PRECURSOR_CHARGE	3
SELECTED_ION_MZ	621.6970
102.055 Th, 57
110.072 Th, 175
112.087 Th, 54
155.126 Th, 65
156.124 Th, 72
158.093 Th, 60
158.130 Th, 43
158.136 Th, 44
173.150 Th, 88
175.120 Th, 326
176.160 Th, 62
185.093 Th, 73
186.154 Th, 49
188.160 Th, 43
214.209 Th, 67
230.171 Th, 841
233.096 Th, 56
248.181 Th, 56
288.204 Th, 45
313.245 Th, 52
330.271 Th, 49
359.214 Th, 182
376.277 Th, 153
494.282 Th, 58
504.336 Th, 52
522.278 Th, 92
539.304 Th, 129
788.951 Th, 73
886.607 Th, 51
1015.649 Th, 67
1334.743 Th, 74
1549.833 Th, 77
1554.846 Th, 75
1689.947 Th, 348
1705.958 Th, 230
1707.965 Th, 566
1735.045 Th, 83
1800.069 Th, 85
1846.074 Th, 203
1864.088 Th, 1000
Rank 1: EMTK[+229.1629]EEK[+229.1629]LQLR
Certainty: 85%
Modifications: a TMT 6/10/11-plex tag on K4 and a TMT 6/10/11-plex tag on K7
Theoretical neutral mass: 1862.0701 Da
Mass error: -0.5 ppm
Matched intensity: 27%
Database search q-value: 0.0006
From protein: Translation initiation factor eIF2B subunit delta (EIF2B4, Q9UI10)
Residues: 30-40
Taxon: Homo sapiens
Peak annotations: a(1) = 102.055, immonium R-NH3 = 112.087, y(1)-NH3 = 158.093, y(1) = 175.120, intact tag = 230.171, a(2) = 233.096, y(2) = 288.204, y(5) = 886.607, y(6) = 1015.649, b(7) = 1334.743

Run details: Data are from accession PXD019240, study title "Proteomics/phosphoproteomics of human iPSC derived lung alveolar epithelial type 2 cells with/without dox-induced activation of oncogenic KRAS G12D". The sample derives from Homo sapiens. Experimental condition: strain: iPSC line with NKX2-1 GFP and SFTPC tdTomato reporters; material: iPSC-derived alveolar epithelial type 2 cells; genotype: doxycycline-inducible KRAS G12D in AAVS1; extract: whole proteome; tmt mix: doxycycline vs vehicle. Protein digestion was performed with trypsin. For these measurements the instrument was Q Exactive HF-X. Fragments with a clear isotope pattern were recalculated as singly charged ions.